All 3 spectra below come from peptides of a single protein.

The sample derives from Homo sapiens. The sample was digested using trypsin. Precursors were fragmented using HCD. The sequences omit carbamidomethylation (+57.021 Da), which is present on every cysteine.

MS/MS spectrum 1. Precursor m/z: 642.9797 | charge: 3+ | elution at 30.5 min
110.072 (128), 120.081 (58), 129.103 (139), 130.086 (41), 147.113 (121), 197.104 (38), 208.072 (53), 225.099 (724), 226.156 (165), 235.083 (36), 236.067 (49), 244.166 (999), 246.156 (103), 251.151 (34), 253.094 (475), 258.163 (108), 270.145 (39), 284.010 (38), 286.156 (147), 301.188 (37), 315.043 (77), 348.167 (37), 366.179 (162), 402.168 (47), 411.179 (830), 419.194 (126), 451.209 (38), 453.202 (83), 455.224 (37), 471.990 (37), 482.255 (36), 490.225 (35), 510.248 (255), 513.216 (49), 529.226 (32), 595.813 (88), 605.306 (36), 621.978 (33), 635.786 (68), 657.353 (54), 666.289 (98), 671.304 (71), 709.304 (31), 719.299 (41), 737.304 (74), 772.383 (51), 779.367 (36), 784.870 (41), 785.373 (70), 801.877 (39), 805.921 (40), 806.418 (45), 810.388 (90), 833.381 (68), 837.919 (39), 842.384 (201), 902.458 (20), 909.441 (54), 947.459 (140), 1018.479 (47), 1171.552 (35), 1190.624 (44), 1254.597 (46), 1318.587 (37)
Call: DHIM(+15.99)SHPALHDALNDPK
Chance of being right: 99%
Fragment matches:
ion	m/z
Imm-H	110.072
y1-H2O	129.103
y1-NH3	130.086
y1	147.113
a2	225.099
y2-H2O	226.156
b2-H2O	235.083
y2	244.166
int HI	251.151
b2	253.094
b3-H2O	348.167
b3	366.179
b8²⁺	453.202
y8²⁺	455.224
b4	513.216
y11²⁺	595.813
int PALHDA	605.306
b11²⁺	635.786
y6	657.353
b12²⁺	671.304
b6-H2O	719.299
b6	737.304
y7	772.383
b14²⁺	784.870
b14²⁺ isotope	785.373
y15-CH4SO²⁺	805.921
y15-CH4SO²⁺ isotope	806.418
b15-H2O²⁺	833.381
y15²⁺	837.919
b15²⁺	842.384
y8	909.441
b9	1018.479
y11	1190.624

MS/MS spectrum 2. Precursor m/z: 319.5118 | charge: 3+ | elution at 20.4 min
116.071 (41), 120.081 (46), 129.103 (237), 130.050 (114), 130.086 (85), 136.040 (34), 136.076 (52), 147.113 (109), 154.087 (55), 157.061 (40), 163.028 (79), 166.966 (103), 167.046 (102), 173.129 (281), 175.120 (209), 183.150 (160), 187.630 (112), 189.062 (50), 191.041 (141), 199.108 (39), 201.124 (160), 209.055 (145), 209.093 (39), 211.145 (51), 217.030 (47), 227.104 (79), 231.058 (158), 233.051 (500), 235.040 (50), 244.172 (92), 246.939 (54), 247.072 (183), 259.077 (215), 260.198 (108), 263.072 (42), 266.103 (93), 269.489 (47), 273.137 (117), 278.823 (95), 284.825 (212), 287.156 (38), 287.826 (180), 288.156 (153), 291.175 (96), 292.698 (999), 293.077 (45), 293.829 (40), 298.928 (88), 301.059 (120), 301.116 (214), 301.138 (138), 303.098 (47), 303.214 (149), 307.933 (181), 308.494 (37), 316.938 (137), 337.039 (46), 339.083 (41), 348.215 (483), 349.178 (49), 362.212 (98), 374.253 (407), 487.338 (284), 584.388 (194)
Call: NEEPLAKR
Chance of being right: 98%
Fragment matches:
ion	m/z
y1	175.120
y3²⁺	187.630
y4²⁺	244.172
y5²⁺	292.698
y2	303.214
y6-H2O²⁺	348.215
y3	374.253
y4	487.338
y5	584.388

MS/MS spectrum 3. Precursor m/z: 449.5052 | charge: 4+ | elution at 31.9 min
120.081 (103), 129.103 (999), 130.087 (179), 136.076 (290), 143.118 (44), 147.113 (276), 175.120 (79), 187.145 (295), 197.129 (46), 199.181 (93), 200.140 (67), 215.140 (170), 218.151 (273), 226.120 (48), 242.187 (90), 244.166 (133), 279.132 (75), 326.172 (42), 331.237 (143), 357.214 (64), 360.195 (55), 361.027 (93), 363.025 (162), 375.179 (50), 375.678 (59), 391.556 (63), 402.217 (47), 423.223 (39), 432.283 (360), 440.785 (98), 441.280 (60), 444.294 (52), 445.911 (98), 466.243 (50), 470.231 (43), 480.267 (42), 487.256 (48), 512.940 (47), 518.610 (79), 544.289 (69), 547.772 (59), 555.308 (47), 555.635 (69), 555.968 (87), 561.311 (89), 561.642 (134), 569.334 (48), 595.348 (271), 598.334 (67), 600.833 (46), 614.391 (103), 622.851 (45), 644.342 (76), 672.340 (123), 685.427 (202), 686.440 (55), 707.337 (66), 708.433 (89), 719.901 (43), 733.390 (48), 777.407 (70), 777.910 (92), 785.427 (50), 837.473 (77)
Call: IKN(+0.98)DKTEKEIYTLAK
Chance of being right: 99%
Fragment matches:
ion	m/z
y1-H2O	129.103
y1-NH3	130.087
Imm-Y	136.076
y1	147.113
y2-H2O	200.140
y2	218.151
b2	242.187
y3	331.237
b3	357.214
y4	432.283
y12³⁺	480.267
int KN(+0.98)DK	487.256
y13³⁺	518.610
b9²⁺	544.289
y14³⁺	561.311
y14³⁺ isotope	561.642
y5	595.348
y10²⁺	598.334
b10²⁺	600.833
y6	708.433
y12²⁺	719.901
y13²⁺	777.407
y13²⁺ isotope	777.910
y7	837.473

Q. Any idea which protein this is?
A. tRNA:m(4)X modification enzyme TRM13 homolog (TRMT13, Q9NUP7).

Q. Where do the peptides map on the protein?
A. DHIMSHPALHDALNDPK (139-155), NEEPLAKR (291-298), IKNDKTEKEIYTLAK (299-313).

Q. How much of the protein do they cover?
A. Coverage 8% (40/481 residues).